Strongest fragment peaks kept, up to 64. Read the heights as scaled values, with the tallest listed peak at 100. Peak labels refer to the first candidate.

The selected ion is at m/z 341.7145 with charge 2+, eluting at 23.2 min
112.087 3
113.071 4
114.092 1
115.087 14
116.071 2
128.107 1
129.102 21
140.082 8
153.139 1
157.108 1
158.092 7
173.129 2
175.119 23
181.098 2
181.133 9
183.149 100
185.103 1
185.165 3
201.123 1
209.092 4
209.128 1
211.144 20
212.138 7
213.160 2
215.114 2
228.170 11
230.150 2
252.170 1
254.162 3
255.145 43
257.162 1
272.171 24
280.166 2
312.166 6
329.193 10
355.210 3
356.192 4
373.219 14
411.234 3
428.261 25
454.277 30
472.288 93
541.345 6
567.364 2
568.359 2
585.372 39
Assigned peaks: y1 +R (175.119), y2 +P (272.171), y3 +T (373.219), y4 +V (472.288), y5 +I (585.372), b2 +PI (211.144), y1-H2O (157.108), y1-NH3 (158.092), y2-H2O (254.162), y2-NH3 (255.145), y3-H2O (355.210), y3-NH3 (356.192), y4-H2O (454.277), y5-H2O (567.364), a2 (183.149), internal VT-CO (173.129), internal IV-CO (185.165), internal VT (201.123), internal IV (213.160), immonium R-NH3 (112.087)
Best hit: PIVTPR
Match confidence: likely
Alternative assignments: PLVTPR - unlikely
The sequence fits with Ile and with Leu.

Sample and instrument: In terms of species, the sample is from Homo sapiens. Tandem mass spectra were obtained by HCD.